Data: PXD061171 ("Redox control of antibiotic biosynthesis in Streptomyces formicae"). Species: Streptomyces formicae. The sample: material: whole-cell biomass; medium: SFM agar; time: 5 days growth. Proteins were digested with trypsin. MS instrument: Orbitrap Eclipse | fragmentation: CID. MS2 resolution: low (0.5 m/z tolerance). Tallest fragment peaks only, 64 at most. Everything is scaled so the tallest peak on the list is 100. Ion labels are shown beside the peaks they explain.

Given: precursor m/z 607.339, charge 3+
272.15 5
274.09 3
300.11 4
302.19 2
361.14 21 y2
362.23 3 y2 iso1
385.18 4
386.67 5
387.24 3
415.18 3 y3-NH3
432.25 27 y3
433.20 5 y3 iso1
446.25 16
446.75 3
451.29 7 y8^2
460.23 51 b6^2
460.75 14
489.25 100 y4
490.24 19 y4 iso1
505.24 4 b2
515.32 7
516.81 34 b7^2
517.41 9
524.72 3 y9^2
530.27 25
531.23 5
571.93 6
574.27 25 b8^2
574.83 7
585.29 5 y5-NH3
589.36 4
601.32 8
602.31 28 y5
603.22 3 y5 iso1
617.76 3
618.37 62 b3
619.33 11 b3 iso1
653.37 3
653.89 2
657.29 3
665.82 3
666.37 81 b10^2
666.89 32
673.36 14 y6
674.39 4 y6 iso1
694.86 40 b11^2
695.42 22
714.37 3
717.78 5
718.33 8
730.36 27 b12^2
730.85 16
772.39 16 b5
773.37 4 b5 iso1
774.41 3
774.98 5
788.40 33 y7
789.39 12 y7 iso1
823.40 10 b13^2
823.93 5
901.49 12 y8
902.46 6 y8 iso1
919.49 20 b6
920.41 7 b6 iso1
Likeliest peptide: (tmtpro)-AELPGFLDAIGAWR (very strong, 99%)
PTMs: a TMTpro tag on the N-terminus | Bonds covered: 11 of 13 | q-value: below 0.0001 | Protein: Trehalose 6-phosphate phosphatase (KY5_3677c, A0A291QB58) | Position in protein: 134-147 | Species: Streptomyces formicae | Order not shown by the fragments: A1-E2, P4-G5